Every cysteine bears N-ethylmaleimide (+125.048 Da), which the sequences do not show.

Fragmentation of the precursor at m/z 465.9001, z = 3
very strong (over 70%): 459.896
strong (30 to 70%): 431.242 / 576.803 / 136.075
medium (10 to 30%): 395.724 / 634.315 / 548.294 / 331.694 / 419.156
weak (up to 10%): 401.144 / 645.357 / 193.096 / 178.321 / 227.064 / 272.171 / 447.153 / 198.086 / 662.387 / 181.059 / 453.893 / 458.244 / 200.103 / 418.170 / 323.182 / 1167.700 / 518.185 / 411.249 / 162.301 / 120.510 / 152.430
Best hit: QDGYAAGAPHRPR
Match confidence: 99%
Calculated mass: 1394.6803 Da | Residues whose order the peaks leave open: Y4-A5, G7-A8, P9-R11, P12-R13
What each peak is:
459.896	prec-H2O^3
431.242	y(8)^2
576.803	y(11)^2
136.075	Y immonium
395.724	y(7)^2
634.315	y(12)^2
548.294	y(10)^2
331.694	y(5)^2
645.357	y(5)-NH3
227.064	b(2)-NH3
272.171	y(2)
447.153	b(4)-NH3
662.387	y(5)
458.244	y(9)-NH3^2
200.103	internal AAG
323.182	y(5)-NH3^2
518.185	b(5)-NH3
411.249	y(3)-NH3

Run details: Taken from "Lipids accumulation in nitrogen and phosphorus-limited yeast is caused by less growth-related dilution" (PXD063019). Organisms in this study: Yarrowia lipolytica and Rhodotorula toruloides. Sample conditions: strain: IFO0880; material: cells; method: label-free data-dependent acquisition, Orbitrap Fusion Lumos. Digestion enzyme: trypsin. The spectra were recorded with HCD fragmentation.